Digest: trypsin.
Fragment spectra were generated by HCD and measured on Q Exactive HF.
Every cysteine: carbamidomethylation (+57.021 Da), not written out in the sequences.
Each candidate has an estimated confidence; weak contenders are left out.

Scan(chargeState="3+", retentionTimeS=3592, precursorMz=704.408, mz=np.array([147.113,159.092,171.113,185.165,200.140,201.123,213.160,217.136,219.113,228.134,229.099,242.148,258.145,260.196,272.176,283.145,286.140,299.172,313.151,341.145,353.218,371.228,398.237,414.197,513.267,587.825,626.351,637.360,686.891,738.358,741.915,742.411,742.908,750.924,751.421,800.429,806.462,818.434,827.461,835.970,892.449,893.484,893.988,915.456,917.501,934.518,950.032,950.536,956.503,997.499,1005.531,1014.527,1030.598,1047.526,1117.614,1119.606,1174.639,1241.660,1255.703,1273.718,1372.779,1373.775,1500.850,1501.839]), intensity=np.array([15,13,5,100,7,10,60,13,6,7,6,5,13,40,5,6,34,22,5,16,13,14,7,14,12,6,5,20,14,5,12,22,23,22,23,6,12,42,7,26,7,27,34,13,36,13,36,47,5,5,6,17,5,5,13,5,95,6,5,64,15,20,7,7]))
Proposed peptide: LVLDGIQVVGSLVGTREDLK
Assignment confidence: very high
Chemical formula: C93H163N25O30
Calculated monoisotopic mass: 2110.1998 Da
Matched intensity: 82%
Bonds covered: 13 of 19
Precursor neutral mass: 2110.202 Da
Peak annotations:
m/z 147.113: y1
m/z 171.113: int(GI)
m/z 185.165: a2
m/z 200.140: int(QV-CO)
m/z 201.123: int(SL)
m/z 213.160: b2
m/z 228.134: int(QV)
m/z 242.148: int(IQ)
m/z 258.145: int(GSL)
m/z 260.196: y2
m/z 286.140: int(LDG)
m/z 299.172: int(GIQ)
m/z 371.228: int(LVGT)
m/z 398.237: int(GIQV)
m/z 414.197: int(DGIQ)
m/z 587.825: y11(2+)
m/z 637.360: y12(2+)
m/z 686.891: y13(2+)
m/z 741.915: y14-H2O(2+)
m/z 742.411: y14-NH3(2+)
m/z 742.908: y14-NH3(2+) M+1
m/z 750.924: y14(2+)
m/z 751.421: y14(2+) M+1
m/z 800.429: y7-H2O
m/z 818.434: y7
m/z 827.461: y16-NH3(2+)
m/z 835.970: y16(2+)
m/z 893.484: y17(2+)
m/z 893.988: y17(2+) M+1
m/z 917.501: y8
m/z 950.032: y18(2+)
m/z 950.536: y18(2+) M+1
m/z 1030.598: y9
m/z 1117.614: y10
m/z 1174.639: y11
m/z 1255.703: y12-H2O
m/z 1273.718: y12
m/z 1372.779: y13
m/z 1373.775: y13 M+1
m/z 1500.850: y14